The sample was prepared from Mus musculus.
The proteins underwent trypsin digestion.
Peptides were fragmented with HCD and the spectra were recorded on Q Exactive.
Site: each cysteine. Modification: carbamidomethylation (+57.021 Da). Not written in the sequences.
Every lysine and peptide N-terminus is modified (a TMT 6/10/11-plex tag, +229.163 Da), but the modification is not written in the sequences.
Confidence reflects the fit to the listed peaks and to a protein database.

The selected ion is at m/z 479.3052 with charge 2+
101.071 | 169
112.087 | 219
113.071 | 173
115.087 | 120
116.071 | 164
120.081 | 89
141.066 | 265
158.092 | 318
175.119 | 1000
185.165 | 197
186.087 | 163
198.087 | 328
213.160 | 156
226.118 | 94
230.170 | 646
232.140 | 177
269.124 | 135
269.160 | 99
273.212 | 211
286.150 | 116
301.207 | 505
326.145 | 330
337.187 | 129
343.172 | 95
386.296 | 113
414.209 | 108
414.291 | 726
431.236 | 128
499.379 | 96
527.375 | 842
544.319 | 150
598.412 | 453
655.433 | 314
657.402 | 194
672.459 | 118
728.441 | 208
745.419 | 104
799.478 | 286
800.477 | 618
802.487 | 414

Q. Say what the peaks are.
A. 175.119 -> y1, 527.375 -> b3, 414.291 -> b2, 230.170 -> whole tag, 301.207 -> b1, 598.412 -> b4, 158.092 -> y1-NH3, 655.433 -> b5, 112.087 -> imm R-NH3, 273.212 -> a1, 657.402 -> y6, 101.071 -> imm Q, 186.087 -> int. GQ, 544.319 -> y5, 431.236 -> y4, 286.150 -> y2-NH3, 386.296 -> a2, 414.209 -> y4-NH3, 499.379 -> a3, 343.172 -> y3-NH3

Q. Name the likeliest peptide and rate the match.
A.
- ALLAGQR [very strong]

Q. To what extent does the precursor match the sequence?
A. theoretical_mz=479.3058; error=-1.2 ppm.

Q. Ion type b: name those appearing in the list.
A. b1, b2, b3, b4 and b5.

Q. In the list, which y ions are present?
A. y1, y4, y5 and y6.